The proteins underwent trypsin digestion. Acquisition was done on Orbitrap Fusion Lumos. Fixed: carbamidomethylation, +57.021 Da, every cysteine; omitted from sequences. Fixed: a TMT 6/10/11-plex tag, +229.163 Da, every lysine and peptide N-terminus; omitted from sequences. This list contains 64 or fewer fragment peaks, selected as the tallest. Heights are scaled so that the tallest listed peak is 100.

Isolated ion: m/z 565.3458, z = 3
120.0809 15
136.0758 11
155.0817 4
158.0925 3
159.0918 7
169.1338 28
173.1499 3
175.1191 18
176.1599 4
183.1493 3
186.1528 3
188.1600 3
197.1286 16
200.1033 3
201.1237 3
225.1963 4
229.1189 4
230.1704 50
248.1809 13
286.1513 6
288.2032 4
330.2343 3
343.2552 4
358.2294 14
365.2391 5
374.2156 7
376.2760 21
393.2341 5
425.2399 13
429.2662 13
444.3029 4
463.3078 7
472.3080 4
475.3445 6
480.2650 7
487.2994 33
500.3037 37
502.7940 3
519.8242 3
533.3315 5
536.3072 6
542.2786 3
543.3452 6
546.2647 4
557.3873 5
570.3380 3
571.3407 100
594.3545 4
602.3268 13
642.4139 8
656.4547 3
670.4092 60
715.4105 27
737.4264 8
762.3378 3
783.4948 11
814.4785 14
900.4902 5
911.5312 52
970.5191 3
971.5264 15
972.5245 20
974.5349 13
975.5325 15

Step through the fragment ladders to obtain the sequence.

The precursor at m/z 565.3458 with charge 3+ has a neutral mass of 1693.016 Da.

y series | from C-terminus | start H2O + H+ (19.018):
y1 175.1191: +156.1013 = R
y3 374.2156: +199.0965 = a mass that would fit A + Q
y4 487.2994: +113.0838 = L/I
y5 602.3268: +115.0274 = D
y6 715.4105: +113.0837 = L/I
y7 814.4785: +99.0680 = V
y8 911.5312: +97.0527 = P
From: last y ion; to: whole peptide (MH+); difference: 782.49 = an unresolved gap

The b-ion series, read from the N-terminus, with a start of 1.007 (one proton):
b1 358.2294: +357.2221 = Q with the terminal +229.16
b2 429.2662: +71.0368 = A
b3 500.3037: +71.0375 = A
b4 571.3407: +71.0370 = A
b5 670.4092: +99.0685 = V
b6 783.4948: +113.0856 = L/I

Result: QAAAVLPVLDL[199.0965]R, incomplete where a mass is shown. Mass does not tell L from I, so L stands for either.

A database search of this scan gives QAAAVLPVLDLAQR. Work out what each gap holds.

Gap 199.0965 -> AQ (199.096)
Peptide mass: 1693.009 Da (calculated).

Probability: 0.99
Explained peaks: 158.0925 = y1-NH3+; 169.1338 = int. PV-CO; 175.1191 = y1+; 197.1286 = int. PV; 200.1033 = int. AQ; 201.1237 = int. LD-CO; 229.1189 = int. LD; 230.1704 = intact tag; 286.1513 = y2-NH3+; 330.2343 = a1+; 358.2294 = b1+; 374.2156 = y3+; 425.2399 = int. PVLD; 429.2662 = b2+; 472.3080 = a3+; 487.2994 = y4+; 500.3037 = b3+; 543.3452 = a4+; 571.3407 = b4+; 602.3268 = y5+; 642.4139 = a5+; 670.4092 = b5+; 715.4105 = y6+; 783.4948 = b6+; 814.4785 = y7+; 911.5312 = y8+